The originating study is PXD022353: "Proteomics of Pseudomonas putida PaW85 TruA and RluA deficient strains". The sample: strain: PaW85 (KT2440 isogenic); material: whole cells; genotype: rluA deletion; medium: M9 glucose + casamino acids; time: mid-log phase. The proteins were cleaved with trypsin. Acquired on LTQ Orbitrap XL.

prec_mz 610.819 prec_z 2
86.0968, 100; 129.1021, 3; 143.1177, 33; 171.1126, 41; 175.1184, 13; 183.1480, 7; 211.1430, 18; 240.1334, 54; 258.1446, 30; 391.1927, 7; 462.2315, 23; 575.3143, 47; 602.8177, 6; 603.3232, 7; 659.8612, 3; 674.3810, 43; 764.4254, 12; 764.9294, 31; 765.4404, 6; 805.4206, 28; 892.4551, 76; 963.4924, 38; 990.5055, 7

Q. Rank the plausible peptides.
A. GSLASMVIASER (almost certain)

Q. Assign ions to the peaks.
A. Imm-L/I 86.0968 | y1 175.1184 | b3-H2O 240.1334 | b3 258.1446 | y3 391.1927 | y4 462.2315 | y5 575.3143 | y6 674.3810 | y7 805.4206 | y8 892.4551 | y9 963.4924

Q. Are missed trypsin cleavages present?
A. The peptide contains none.

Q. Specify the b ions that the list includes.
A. b3.

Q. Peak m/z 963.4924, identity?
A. The peak at m/z 963.4924 belongs to y9, i.e. the last 9 residues (ASMVIASER), charge 1+.